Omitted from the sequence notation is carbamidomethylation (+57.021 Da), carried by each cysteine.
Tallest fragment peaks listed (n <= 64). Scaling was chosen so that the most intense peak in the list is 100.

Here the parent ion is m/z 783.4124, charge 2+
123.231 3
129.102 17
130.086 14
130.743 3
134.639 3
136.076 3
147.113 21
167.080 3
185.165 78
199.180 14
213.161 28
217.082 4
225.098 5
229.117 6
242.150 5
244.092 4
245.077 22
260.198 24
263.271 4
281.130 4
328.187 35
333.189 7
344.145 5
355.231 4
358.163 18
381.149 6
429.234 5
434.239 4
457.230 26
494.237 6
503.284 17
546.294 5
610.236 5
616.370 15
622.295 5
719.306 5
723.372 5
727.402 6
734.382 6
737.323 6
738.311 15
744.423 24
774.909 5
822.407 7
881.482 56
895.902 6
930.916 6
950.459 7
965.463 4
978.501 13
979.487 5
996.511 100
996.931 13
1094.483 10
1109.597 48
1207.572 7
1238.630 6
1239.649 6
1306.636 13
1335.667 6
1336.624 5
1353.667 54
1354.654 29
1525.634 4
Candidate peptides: {"VIDELN[+0.9840]HQINELK": "almost certain"}
Modifications: deamidation on N6
Elemental formula: C68H112N18O24
Share of listed intensity explained: 79%
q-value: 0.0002
Measured neutral mass: 1564.810 Da
Order not fixed by the main ion series: V1-I2, N10-E11
Annotated peaks: 129.102 (y1-H2O); 130.086 (y1-NH3); 147.113 (y1); 185.165 (a2); 213.161 (b2); 217.082 (internal-DE-CO); 229.117 (internal-ID); 242.150 (internal-QI); 244.092 (internal-NE); 245.077 (internal-DE); 260.198 (y2); 328.187 (b3); 358.163 (internal-IDE); 381.149 (internal-N[+0.9840]HQ); 429.234 (a4); 457.230 (b4); 494.237 (internal-LN[+0.9840]HQ); 503.284 (y4); 546.294 (y9-H2O^2); 616.370 (y5); 727.402 (y6-NH3); 744.423 (y6); 774.909 (precursor-NH3^2); 822.407 (b7); 881.482 (y7); 950.459 (b8); 978.501 (y8-H2O); 979.487 (y8-NH3); 996.511 (y8); 1109.597 (y9); 1238.630 (y10); 1306.636 (b11); 1335.667 (y11-H2O); 1336.624 (y11-NH3); 1353.667 (y11)

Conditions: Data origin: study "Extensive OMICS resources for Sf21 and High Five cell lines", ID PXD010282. The study covers Spodoptera frugiperda and Trichoplusia ni. Sample conditions: strain: High Five; material: cells; extract: tryptic peptides, high pH reversed-phase prefractionated; method: MaxQuant Andromeda peak list, HCD FTMS. Protein cleavage by trypsin. Fragments with a clear isotope pattern were recalculated as singly charged ions.